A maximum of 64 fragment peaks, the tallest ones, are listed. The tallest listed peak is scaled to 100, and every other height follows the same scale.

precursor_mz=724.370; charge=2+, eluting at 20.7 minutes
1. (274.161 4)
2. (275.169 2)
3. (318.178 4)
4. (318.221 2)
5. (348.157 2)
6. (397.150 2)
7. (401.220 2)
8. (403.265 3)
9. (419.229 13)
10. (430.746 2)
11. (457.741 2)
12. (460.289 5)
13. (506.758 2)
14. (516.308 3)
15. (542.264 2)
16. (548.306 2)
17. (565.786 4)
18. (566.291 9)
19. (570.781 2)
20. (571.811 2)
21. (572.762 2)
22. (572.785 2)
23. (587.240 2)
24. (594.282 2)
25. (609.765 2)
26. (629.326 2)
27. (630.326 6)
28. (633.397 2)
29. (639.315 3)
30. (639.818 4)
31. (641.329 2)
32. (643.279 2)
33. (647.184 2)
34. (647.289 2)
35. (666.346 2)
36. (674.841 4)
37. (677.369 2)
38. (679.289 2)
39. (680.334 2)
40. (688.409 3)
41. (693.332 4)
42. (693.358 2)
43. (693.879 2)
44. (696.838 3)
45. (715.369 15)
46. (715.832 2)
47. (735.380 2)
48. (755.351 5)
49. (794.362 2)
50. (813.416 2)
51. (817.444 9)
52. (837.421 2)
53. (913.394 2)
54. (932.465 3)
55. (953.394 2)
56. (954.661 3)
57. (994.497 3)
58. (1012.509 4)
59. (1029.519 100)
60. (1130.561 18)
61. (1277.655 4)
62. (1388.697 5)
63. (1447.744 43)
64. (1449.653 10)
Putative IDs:
- VAFTPDEEVGKGAK 0.99
Cleavages seen: 10 of 13; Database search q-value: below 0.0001; Protein's organism: Escherichia coli; Measured neutral mass: 1446.725 Da; Stretches of unproven order: E8-V9, G12-K14
Matched peaks:
1. (274.161 4) [none]
2. (275.169 2) [y3]
3. (318.178 4) [b3]
4. (318.221 2) [none]
5. (348.157 2) [none]
6. (397.150 2) [none]
7. (401.220 2) [b4-H2O]
8. (403.265 3) [y4]
9. (419.229 13) [b4]
10. (430.746 2) [none]
11. (457.741 2) [y9-H2O^2+]
12. (460.289 5) [y5]
13. (506.758 2) [y10-NH3^2+]
14. (516.308 3) [none]
15. (542.264 2) [none]
16. (548.306 2) [none]
17. (565.786 4) [y11^2+]
18. (566.291 9) [none]
19. (570.781 2) [none]
20. (571.811 2) [none]
21. (572.762 2) [none]
22. (572.785 2) [none]
23. (587.240 2) [none]
24. (594.282 2) [none]
25. (609.765 2) [none]
26. (629.326 2) [none]
27. (630.326 6) [y12-H2O^2+]
28. (633.397 2) [none]
29. (639.315 3) [y12^2+]
30. (639.818 4) [y12^2+ iso1]
31. (641.329 2) [none]
32. (643.279 2) [none]
33. (647.184 2) [none]
34. (647.289 2) [none]
35. (666.346 2) [none]
36. (674.841 4) [y13^2+]
37. (677.369 2) [none]
38. (679.289 2) [none]
39. (680.334 2) [none]
40. (688.409 3) [y7]
41. (693.332 4) [none]
42. (693.358 2) [none]
43. (693.879 2) [none]
44. (696.838 3) [none]
45. (715.369 15) [p-H2O^2+]
46. (715.832 2) [none]
47. (735.380 2) [none]
48. (755.351 5) [none]
49. (794.362 2) [none]
50. (813.416 2) [none]
51. (817.444 9) [y8]
52. (837.421 2) [none]
53. (913.394 2) [none]
54. (932.465 3) [y9]
55. (953.394 2) [none]
56. (954.661 3) [none]
57. (994.497 3) [none]
58. (1012.509 4) [y10-NH3]
59. (1029.519 100) [y10]
60. (1130.561 18) [y11]
61. (1277.655 4) [y12]
62. (1388.697 5) [none]
63. (1447.744 43) [p]
64. (1449.653 10) [none]

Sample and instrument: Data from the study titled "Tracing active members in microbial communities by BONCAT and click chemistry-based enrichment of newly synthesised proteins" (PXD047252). The study covers Saccharomyces cerevisiae and Escherichia coli str. K-12 substr. W3110. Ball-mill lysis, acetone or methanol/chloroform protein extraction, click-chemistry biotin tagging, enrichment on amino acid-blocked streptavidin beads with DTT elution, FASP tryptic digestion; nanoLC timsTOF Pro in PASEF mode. Proteolytic enzyme: trypsin. Spectra were acquired on Bruker Daltonics timsTOF series.